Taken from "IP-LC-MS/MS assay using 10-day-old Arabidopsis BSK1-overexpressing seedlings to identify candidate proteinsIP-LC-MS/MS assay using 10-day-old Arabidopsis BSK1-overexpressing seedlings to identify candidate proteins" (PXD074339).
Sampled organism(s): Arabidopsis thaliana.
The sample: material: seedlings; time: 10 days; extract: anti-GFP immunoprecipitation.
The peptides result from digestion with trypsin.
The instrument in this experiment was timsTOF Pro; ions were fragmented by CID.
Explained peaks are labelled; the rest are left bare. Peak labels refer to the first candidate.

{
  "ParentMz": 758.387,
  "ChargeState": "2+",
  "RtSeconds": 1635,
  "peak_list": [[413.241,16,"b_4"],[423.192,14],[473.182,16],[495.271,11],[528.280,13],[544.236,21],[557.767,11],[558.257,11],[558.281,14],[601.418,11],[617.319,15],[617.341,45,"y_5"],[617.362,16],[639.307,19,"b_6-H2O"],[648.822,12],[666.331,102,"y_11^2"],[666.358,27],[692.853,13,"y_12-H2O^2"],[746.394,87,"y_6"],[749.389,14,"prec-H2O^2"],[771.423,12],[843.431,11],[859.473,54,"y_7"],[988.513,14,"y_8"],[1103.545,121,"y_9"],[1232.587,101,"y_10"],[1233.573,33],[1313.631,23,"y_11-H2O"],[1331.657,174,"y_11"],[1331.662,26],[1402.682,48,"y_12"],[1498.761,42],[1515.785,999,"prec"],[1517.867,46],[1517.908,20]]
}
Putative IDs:
1. LAVEDEIENERAK, 99%
PTMs: none
Theoretical neutral mass: 1514.7577 Da
Share of listed intensity explained: 83%
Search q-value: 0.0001
Order not shown by the fragments: N9-K13